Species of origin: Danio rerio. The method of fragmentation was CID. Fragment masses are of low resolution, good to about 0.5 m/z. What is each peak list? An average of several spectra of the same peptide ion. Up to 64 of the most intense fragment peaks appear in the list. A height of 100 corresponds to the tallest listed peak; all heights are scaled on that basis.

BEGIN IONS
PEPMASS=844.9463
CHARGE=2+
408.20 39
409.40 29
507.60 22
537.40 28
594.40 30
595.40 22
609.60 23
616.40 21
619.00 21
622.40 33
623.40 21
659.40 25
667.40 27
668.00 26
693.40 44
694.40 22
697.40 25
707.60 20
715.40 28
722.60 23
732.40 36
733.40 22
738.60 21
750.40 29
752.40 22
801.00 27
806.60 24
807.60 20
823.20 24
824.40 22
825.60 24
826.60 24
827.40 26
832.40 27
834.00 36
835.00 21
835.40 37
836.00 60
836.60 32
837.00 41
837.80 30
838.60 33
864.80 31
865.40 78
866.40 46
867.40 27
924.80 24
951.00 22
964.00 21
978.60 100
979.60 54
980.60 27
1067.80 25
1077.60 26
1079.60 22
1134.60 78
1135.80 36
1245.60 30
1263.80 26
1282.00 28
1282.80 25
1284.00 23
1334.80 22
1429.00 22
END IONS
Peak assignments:
408.20: y3 +FNK
622.40: y5 +DV
750.40: y6 +Q
865.40: y7 +D
978.60: y8 +I
1077.60: y9 +V
1134.60: y10 +G
667.40: y12^2 +AQ
732.40: y6-H2O
1245.60: y11-NH3
537.40: b5-H2O
594.40: b6-H2O
693.40: b7-H2O
836.00: parent-H2O^2
866.40: y7 M+1
979.60: y8 M+1
Best hit: ELLAQGVIDQDVFNK
Match probability: 0.99
PTMs: none | Chemical formula: C75H121N19O25 | Monoisotopic mass: 1687.8781 Da | Bond coverage: 8 of 14 | Order taken from the database: E1-L3, A4-Q5, D11-V12, F13-K15